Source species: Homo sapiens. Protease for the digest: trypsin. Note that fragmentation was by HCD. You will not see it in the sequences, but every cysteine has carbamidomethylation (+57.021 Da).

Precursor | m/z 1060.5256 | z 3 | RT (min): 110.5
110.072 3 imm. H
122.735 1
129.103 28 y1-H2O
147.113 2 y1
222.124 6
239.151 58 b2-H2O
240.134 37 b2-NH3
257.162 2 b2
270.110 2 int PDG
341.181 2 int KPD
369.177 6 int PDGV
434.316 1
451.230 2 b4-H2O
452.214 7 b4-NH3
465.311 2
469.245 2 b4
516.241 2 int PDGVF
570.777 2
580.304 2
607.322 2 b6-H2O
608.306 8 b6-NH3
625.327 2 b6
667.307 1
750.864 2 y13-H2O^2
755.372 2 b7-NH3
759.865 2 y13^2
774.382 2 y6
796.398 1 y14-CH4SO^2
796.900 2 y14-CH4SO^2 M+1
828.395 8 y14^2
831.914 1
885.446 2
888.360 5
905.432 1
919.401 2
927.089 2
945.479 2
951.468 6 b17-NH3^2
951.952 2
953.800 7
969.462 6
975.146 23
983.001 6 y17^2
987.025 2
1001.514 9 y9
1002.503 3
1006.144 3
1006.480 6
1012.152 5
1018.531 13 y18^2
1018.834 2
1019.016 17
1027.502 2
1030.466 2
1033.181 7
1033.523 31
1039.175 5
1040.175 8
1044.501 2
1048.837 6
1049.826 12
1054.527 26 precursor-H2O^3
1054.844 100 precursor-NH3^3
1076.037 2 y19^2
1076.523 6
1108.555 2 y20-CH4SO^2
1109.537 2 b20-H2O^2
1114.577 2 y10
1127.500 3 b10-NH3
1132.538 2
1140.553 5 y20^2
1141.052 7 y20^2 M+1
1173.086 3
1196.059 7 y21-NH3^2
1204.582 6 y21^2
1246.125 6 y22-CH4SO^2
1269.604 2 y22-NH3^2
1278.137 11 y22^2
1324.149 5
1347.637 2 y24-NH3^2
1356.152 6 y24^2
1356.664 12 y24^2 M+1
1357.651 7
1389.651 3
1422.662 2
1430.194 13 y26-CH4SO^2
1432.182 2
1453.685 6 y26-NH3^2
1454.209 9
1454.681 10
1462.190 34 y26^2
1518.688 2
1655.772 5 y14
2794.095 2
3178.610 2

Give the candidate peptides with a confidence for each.
QKPDGVFQEDAPVIHQEM[Oxidation]IGGLRNNNEK, probability 0.99